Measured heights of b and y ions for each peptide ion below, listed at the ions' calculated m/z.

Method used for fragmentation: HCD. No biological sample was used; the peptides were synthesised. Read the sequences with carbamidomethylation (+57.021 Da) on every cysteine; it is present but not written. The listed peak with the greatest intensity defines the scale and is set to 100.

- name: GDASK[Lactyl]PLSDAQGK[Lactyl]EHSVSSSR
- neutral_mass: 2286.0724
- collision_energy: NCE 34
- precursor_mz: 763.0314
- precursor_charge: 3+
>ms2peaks
173.056[9] "b2";
175.119[40] "y1";
244.093[13] "b3";
331.125[10] "b4";
436.215[18] "y4";
535.283[7] "y5";
573.281[7] "y10++";
622.315[22] "y6";
672.829[20] "y12++";
730.342[12] "y13++";
759.374[22] "y7";
764.860[5] "b14++";
773.858[33] "y14++";
830.400[10] "y15++";
878.927[100] "y16++";
888.417[20] "y8";
978.985[12] "y17++";
1088.533[9] "y9";
1142.532[9] "b11";
1145.555[34] "y10";
1273.613[11] "y11";
1344.650[15] "y12";
1546.709[12] "y14"

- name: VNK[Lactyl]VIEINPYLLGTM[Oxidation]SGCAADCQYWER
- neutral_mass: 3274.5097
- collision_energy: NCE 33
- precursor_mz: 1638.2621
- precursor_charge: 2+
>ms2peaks
175.119[9] "y1";
304.162[6] "y2";
414.235[100] "b3";
490.241[11] "y3";
513.303[32] "b4";
626.387[13] "b5";
755.430[13] "b6";
868.514[7] "b7"

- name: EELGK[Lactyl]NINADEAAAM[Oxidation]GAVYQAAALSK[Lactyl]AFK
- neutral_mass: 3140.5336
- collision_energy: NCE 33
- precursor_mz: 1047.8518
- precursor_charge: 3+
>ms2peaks
147.113[26] "y1";
259.092[23] "b2";
294.181[24] "y2";
315.161[20] "b5++";
365.218[31] "y3";
372.177[9] "b3";
372.182[9] "b6++";
454.266[10] "y8++";
565.334[43] "y4";
629.314[36] "b5";
643.299[17] "b11++";
652.366[74] "y5";
678.818[20] "b12++";
714.336[28] "b13++";
743.357[19] "b6";
749.855[15] "b14++";
765.451[50] "y6";
823.372[9] "b15++";
836.488[52] "y7";
856.441[33] "b7";
907.525[70] "y8";
970.484[14] "b8";
978.562[98] "y9";
1041.521[19] "b9";
1106.620[57] "y10";
1156.548[15] "b10";
1269.684[100] "y11";
1285.591[10] "b11";
1356.628[16] "b12";
1368.752[49] "y12";
1427.665[23] "b13";
1439.789[9] "y13";
1496.811[23] "y14"

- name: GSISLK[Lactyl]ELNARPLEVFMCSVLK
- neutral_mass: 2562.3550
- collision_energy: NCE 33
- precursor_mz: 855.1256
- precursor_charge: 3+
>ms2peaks
147.113[100] "y1";
258.145[64] "b3";
260.197[78] "y2";
345.177[42] "b4";
446.297[19] "y4";
543.295[25] "b10++";
737.368[15] "y6"

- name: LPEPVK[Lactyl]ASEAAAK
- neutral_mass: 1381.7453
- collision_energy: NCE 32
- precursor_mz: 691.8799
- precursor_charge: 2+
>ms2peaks
147.113[21] "y1";
211.144[37] "b2";
218.150[17] "y2";
289.187[3] "y3";
340.187[29] "b3";
360.224[6] "y4";
404.234[5] "b7++";
424.230[3] "y8++";
473.764[2] "y9++";
522.290[100] "y10++";
536.308[5] "b5";
547.790[1] "b10++";
576.299[18] "y6";
586.812[6] "y11++";
635.338[45] "y12++";
647.336[29] "y7";
736.424[1] "b6";
807.461[4] "b7";
847.452[28] "y8";
946.520[7] "y9";
1043.573[70] "y10";
1094.573[2] "b10";
1172.616[18] "y11"

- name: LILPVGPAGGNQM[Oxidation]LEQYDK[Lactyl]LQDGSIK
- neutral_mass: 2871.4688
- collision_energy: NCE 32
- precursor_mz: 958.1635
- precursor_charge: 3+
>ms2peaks
147.113[22] "y1";
227.175[100] "b2";
260.197[5] "y2";
340.259[44] "b3";
347.229[5] "y3";
404.250[50] "y4";
437.312[10] "b4";
480.772[5] "y8++";
519.277[34] "y5";
536.381[8] "b5";
593.402[9] "b6";
619.817[9] "y10++";
647.336[31] "y6";
760.420[41] "y7";
761.492[4] "b8";
818.513[2] "b9";
942.456[1] "y15++";
960.536[16] "y8";
989.578[1] "b11";
999.478[7] "y16++";
1027.989[2] "y17++";
1057.035[8] "b19++";
1075.563[42] "y9";
1117.636[4] "b12";
1140.544[3] "y20++";
1235.120[2] "b22++";
1238.626[27] "y10";
1377.756[6] "b14";
1495.728[11] "y12"

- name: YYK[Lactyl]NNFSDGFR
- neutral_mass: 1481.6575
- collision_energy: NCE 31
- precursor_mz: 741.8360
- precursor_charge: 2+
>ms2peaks
175.119[27] "y1";
322.187[4] "y2";
327.134[12] "b2";
379.209[71] "y3";
494.236[9] "y4";
527.250[45] "b3";
552.735[3] "b8++";
578.773[16] "y9++";
581.268[38] "y5";
728.336[31] "y6";
842.379[36] "y7";
902.404[3] "b6";
956.422[100] "y8";
1156.538[63] "y9";
1319.601[4] "y10"

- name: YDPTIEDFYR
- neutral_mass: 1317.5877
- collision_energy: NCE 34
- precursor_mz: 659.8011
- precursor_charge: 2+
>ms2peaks
175.119[19] "y1";
279.098[15] "b2";
338.182[6] "y2";
421.706[1] "y6++";
477.198[1] "b4";
485.251[44] "y3";
520.756[37] "y8++";
578.269[1] "y9++";
590.282[1] "b5";
600.278[35] "y4";
729.320[87] "y5";
842.404[97] "y6";
943.452[100] "y7";
1040.505[86] "y8";
1155.532[7] "y9"

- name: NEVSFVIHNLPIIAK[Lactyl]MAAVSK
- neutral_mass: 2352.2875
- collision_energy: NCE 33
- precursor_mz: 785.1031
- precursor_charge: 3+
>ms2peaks
147.113[19] "y1";
234.145[37] "y2";
244.093[100] "b2";
333.213[22] "y3";
343.161[46] "b3";
403.726[7] "y7++";
404.250[21] "y4";
430.193[8] "b4";
475.287[25] "y5";
600.855[7] "y11++";
606.328[38] "y6";
676.330[8] "b6";
782.948[18] "y14++";
806.444[32] "y7";
877.481[38] "y8";
990.565[28] "y9";
1006.074[15] "y18++";
1040.516[17] "b9";
1055.608[14] "y19++";
1103.649[8] "y10";
1153.600[43] "b10";
1200.702[59] "y11";
1313.786[10] "y12";
1363.737[14] "b12";
1427.829[11] "y13";
1547.858[8] "b14";
1564.888[15] "y14"